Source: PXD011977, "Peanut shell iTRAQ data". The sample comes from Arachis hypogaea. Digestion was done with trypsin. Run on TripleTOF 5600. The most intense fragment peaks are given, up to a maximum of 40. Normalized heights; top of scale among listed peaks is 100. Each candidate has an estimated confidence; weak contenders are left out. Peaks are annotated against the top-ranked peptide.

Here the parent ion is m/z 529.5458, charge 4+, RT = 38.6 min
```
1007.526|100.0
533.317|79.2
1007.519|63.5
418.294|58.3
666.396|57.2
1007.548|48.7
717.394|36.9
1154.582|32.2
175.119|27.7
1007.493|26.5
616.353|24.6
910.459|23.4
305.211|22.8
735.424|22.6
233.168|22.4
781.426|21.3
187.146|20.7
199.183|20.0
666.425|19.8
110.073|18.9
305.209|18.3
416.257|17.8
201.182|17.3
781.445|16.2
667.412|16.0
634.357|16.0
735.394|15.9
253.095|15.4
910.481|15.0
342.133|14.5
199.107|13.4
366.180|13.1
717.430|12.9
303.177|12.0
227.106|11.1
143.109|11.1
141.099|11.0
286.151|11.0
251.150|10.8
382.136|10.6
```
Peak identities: 175.119 (y1), 303.177 (y2), 416.257 (y3), 666.396 (y5), 781.426 (y6), 910.481 (y7), 1007.526 (y8), 1154.582 (y9), 418.294 (b1), 533.317 (b2), 634.357 (b3), 735.424 (b4), 286.151 (y2-NH3), 616.353 (b3-H2O), 717.394 (b4-H2O), 251.150 (int HL), 382.136 (int EDH), 110.073 (Imm-H), 305.211 (intact tag)
Call: [iTRAQ8plex]-LDTTIIFPEDHLLQR
P(correct): 0.99
Not ruled out: n/a
Modified residues: an iTRAQ 8-plex tag on the N-terminus
Elemental formula: C89[13C]7H155N24[15N]O28
Calculated monoisotopic mass: 2114.1679 Da
Precursor mass error: -6.5 ppm
Neutral mass: 2114.154 Da
Stretches of unproven order: H11-L12